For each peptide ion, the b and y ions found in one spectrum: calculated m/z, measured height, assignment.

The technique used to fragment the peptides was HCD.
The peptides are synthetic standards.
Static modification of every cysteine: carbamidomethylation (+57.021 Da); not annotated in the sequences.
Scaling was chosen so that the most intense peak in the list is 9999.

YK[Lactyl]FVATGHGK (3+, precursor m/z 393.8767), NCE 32
(147.113,1099) (y1)
(171.100,1158) (y3^2)
(182.597,38) (b2^2)
(199.611,1046) (y4^2)
(204.134,2593) (y2)
(250.135,3342) (y5^2)
(256.131,108) (b3^2)
(285.653,1528) (y6^2)
(305.665,38) (b4^2)
(335.188,648) (y7^2)
(341.193,3391) (y3)
(364.187,9999) (b2)
(391.708,180) (b6^2)
(398.215,4265) (y4)
(408.722,598) (y8^2)
(499.262,9384) (y5)
(508.780,970) (y9^2)
(511.255,8442) (b3)
(517.259,568) (b9^2)
(570.299,8593) (y6)
(610.324,2566) (b4)
(669.368,2365) (y7)
(681.361,508) (b5)
(782.408,14) (b6)
(816.436,713) (y8)

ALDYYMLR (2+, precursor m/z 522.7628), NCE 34
(175.119,3371) (y1)
(185.128,1859) (b2)
(288.203,434) (y2)
(300.155,1451) (b3)
(419.243,857) (y3)
(582.307,3525) (y4)
(745.370,3581) (y5)
(860.397,9999) (y6)
(973.481,417) (y7)

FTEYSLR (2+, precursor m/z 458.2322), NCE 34
(175.119,3318) (y1)
(249.123,803) (b2)
(288.203,128) (y2)
(334.174,191) (y5^2)
(375.235,3261) (y3)
(667.341,9999) (y5)

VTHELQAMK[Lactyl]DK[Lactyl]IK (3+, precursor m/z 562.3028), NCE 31
(147.113,9999) (y1)
(201.123,2152) (b2)
(260.197,834) (y2)
(288.174,149) (y4^2)
(338.182,1379) (b3)
(354.687,1542) (b6^2)
(388.232,722) (y5^2)
(390.206,840) (b7^2)
(453.752,306) (y6^2)
(460.313,1139) (y3)
(467.225,1864) (b4)
(553.300,708) (y8^2)
(575.340,5390) (y4)
(580.309,1097) (b5)
(708.367,2822) (b6)
(769.898,352) (b12^2)
(775.456,5727) (y5)
(779.405,2451) (b7)
(906.496,2307) (y6)
(910.445,972) (b8)
(977.534,1039) (y7)
(1105.592,136) (y8)